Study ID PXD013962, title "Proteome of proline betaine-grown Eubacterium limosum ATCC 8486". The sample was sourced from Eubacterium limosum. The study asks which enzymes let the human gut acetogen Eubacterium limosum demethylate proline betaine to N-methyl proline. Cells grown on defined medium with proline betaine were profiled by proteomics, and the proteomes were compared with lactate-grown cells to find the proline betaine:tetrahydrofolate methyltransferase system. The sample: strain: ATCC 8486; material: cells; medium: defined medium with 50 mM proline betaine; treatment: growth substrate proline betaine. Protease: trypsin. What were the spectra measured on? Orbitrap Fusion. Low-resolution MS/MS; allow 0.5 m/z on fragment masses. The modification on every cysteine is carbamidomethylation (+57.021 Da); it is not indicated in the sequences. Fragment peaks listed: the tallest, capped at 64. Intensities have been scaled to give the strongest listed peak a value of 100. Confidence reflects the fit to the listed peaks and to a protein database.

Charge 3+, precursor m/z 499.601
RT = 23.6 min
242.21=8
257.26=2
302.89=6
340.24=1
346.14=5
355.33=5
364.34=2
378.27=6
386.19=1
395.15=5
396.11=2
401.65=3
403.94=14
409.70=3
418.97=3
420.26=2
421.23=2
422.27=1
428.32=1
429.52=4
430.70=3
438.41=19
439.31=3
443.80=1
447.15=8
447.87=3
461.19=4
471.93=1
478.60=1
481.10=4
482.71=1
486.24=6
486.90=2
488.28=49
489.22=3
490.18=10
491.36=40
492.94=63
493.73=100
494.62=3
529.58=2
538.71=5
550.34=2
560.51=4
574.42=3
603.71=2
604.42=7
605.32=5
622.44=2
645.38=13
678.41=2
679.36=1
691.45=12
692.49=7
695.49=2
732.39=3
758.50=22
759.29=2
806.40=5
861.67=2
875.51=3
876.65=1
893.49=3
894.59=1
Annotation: p-H2O+++ at 493.73; y4+ at 491.36; b9-H2O++ at 438.41; b8++ at 403.94; y6+ at 691.45; y5+ at 604.42; y3+ at 378.27; b8+ at 806.40; b11++ at 560.51; b9-H2O+ at 875.51; b9+ at 893.49; b7+ at 678.41; b9+ isotope at 894.59
Assignment: AVHLEAGQSIICAK 0.99
Share of listed intensity explained: 42%
Bonds covered: 5 of 13
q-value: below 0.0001
Order not shown by the fragments: A1-G7, C12-K14